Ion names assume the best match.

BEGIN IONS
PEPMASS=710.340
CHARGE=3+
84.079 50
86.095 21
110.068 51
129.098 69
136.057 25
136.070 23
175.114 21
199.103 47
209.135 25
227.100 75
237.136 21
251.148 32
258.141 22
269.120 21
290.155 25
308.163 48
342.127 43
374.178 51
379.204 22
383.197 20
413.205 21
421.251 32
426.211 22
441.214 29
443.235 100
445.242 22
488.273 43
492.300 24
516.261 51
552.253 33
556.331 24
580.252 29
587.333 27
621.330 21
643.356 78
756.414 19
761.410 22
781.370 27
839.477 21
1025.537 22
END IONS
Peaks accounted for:
443.235,y4
643.356,y6
421.251,b4
251.148,b2
781.370,b7
290.155,b3-H2O
556.331,y5
492.300,b5
426.211,y4-NH3
1025.537,y10-CH4SO
839.477,y8-CH4SO
86.095,imm. L/I
621.330,b6
Proposed sequence: IHGLAEC[Carbamidomethyl]MQGEM[Oxidation]ISLPGNR (65%); IHGLAEC[Carbamidomethyl]M[Oxidation]QGEMISLPGNR (25%)
The fragments leave the site open.
Source protein: ATP synthase subunit alpha (atpA, A6TG38)
Position in protein: 41-59
Precursor neutral mass: 2127.998 Da

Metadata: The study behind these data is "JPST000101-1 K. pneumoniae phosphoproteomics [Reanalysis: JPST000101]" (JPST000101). Sample from Klebsiella pneumoniae. Recorded for this sample: extract: phosphopeptide enrichment. Protein digestion was performed with trypsin. The instrument was TripleTOF 5600.